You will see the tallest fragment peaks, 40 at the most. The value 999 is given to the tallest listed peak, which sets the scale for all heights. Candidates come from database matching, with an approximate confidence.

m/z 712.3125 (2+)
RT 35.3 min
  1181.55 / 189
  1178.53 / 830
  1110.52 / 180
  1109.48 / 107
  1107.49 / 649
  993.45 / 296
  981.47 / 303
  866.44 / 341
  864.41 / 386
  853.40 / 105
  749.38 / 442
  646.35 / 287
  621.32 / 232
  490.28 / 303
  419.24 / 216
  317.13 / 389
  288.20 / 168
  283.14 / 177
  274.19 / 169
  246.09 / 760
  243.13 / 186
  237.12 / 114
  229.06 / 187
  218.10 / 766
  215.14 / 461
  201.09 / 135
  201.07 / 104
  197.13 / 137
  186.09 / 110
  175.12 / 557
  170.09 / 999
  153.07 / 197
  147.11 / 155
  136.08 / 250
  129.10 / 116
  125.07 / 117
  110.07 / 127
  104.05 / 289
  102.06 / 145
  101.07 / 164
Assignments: 175.12 = y1 +R; 288.20 = y2 +I; 419.24 = y3 +M; 490.28 = y4 +A; 621.32 = y5 +M; 749.38 = y6 +Q; 864.41 = y7 +D; 993.45 = y8 +E; 1107.49 = y9 +N; 1178.53 = y10 +A; 246.09 = b2 +NM; 317.13 = b3 +A; 229.06 = b2-NH3; 218.10 = a2; 186.09 = AN internal; 101.07 = immonium Q; 102.06 = immonium E; 104.05 = immonium M
Best match: NMANEDQMAMIR
Est. probability: 99%
Modifications: none
Theoretical neutral mass: 1422.6054 Da
Bonds covered: 10 of 11
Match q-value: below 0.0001
Measured neutral mass: 1422.610 Da
Residues whose order the peaks leave open: N1-M2

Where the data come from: Proteins were cut into peptides with trypsin. Which fragmentation method? HCD.